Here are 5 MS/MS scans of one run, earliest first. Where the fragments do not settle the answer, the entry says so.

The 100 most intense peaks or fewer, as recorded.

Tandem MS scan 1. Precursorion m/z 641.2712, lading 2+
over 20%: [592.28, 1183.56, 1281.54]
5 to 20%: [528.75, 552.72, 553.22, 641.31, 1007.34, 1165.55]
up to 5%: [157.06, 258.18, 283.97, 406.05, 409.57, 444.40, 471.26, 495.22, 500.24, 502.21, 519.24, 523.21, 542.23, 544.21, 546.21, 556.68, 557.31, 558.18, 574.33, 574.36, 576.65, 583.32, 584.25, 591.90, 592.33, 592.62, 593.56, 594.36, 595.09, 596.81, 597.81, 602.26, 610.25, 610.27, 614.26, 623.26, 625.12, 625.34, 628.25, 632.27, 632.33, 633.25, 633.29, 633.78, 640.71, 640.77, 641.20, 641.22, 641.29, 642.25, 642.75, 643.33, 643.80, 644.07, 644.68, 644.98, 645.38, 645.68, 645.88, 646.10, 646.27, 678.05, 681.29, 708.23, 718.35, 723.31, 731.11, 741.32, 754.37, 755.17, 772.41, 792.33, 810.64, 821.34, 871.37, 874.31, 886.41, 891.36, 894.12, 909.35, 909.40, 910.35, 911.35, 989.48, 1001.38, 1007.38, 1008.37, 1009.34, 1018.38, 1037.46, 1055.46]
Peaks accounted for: none
Peptide: not identified

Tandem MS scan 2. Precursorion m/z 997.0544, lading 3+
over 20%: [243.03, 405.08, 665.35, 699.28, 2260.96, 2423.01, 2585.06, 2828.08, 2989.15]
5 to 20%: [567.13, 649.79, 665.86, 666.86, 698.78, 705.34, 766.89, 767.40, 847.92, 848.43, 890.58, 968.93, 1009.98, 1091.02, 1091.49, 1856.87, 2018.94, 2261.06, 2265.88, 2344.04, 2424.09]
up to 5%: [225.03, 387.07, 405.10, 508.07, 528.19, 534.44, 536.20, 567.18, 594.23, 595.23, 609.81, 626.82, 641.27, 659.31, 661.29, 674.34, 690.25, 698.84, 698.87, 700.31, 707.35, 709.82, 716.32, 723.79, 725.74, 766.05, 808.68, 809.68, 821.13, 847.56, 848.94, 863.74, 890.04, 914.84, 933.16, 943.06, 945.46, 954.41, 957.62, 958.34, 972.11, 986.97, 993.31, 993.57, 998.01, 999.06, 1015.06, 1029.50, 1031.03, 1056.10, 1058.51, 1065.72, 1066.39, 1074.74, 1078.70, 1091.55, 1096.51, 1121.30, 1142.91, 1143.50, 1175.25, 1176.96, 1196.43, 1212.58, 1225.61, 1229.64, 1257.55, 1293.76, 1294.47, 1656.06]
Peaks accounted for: none
Peptide: not identified

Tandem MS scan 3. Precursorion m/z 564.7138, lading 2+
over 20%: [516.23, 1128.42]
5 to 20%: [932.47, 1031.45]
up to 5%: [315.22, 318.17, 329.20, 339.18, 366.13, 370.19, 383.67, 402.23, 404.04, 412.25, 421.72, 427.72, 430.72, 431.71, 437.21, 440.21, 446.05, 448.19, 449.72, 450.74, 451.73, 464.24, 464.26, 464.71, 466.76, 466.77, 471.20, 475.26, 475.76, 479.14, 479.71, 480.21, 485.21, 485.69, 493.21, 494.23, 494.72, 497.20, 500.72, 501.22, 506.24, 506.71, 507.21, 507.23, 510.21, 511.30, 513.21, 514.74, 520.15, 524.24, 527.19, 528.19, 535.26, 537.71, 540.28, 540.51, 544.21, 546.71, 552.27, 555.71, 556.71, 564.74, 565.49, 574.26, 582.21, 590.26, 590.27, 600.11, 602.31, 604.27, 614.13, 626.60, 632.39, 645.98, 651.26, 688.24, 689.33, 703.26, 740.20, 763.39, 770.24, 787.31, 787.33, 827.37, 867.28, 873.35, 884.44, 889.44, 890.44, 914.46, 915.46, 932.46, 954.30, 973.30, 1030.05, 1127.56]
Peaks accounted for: none
Peptide: unidentified

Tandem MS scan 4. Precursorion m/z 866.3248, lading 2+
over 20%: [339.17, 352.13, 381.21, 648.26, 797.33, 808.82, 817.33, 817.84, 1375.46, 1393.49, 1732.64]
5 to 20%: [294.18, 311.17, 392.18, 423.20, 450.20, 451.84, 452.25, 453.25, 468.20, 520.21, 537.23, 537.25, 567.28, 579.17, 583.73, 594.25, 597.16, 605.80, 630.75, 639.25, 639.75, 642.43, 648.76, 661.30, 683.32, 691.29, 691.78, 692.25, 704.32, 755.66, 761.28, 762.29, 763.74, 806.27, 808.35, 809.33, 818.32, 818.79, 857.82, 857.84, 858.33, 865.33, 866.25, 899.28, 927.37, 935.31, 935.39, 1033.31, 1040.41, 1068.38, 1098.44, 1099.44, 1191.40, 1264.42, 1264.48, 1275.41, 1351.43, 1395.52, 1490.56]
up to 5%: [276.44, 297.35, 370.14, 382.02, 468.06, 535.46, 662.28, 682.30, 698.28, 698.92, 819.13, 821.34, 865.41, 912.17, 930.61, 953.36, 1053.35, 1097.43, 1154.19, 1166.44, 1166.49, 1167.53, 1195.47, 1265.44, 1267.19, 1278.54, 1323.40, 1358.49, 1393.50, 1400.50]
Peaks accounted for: none
Peptide: no confident match

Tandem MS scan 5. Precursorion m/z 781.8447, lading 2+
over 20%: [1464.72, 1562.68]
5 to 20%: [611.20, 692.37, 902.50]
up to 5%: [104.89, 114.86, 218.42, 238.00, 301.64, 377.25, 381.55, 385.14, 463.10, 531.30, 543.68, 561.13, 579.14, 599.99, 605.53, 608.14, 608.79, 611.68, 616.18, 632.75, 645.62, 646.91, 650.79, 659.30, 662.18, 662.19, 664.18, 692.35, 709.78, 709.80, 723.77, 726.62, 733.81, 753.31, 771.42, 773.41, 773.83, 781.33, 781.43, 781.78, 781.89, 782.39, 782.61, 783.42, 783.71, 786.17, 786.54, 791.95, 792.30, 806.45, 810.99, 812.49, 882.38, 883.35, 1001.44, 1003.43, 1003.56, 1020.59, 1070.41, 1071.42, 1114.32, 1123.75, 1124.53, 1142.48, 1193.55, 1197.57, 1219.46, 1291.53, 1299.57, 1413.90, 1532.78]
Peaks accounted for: 882.38 b8+, 1124.53 b10+, 1193.55 b11-H3PO4+, 1291.53 b11+, 1562.68 p+
Peptide: EGRGPC[+57.0215]PQLES[+79.9663]PR
Conf.: possible

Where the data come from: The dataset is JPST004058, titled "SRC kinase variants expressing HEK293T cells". The sample under study is from Homo sapiens. Conditions of this sample: strain: HEK293T; material: cell lysate; extract: TiO2 phosphopeptide enrichment. Cleavage enzyme: trypsin.